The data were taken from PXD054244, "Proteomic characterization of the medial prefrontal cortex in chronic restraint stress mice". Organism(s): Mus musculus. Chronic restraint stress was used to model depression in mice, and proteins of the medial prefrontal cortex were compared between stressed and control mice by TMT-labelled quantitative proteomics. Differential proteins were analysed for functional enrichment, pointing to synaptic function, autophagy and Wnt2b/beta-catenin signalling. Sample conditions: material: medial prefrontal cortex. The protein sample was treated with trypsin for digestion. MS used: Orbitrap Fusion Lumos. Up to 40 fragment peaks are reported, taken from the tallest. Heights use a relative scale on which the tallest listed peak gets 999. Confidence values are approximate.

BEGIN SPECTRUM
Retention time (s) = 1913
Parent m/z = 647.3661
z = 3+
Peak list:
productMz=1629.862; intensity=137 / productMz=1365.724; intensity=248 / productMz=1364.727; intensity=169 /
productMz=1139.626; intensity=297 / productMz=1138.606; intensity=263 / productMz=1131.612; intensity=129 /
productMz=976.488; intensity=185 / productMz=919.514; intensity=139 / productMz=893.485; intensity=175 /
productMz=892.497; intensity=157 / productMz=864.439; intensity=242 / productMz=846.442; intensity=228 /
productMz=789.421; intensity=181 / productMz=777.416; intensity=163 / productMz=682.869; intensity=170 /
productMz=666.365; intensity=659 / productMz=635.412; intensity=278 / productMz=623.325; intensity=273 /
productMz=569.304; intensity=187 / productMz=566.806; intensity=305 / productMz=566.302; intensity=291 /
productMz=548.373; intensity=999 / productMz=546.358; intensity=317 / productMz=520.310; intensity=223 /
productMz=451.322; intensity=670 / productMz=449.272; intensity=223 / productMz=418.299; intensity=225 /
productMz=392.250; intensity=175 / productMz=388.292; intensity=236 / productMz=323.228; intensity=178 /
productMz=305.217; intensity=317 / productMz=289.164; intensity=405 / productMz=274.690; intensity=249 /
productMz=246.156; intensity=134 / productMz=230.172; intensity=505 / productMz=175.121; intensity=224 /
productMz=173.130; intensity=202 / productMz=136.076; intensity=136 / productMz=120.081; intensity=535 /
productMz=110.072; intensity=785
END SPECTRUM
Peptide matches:
1) (+304.21)-SREELPDNFPK(+304.21) (0.99)
Error: +5.4 ppm | Share of listed intensity explained: 35% | Backbone bonds with an ion: 6 of 10 | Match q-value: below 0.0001 | Source protein: Guanylate cyclase soluble subunit alpha-2 (Gucy1a2, F8VQK3) | Location: 676-686 | Measured neutral mass: 1939.076 Da
Annotated peaks:
m/z 120.08: F immonium
m/z 274.69: y2^2
m/z 305.22: tag ion
m/z 392.25: b1
m/z 451.32: y1
m/z 548.37: y2
m/z 566.30: b7^2
m/z 566.81: b7^2 13C
m/z 623.33: b8^2
m/z 919.51: b5
m/z 1131.61: b7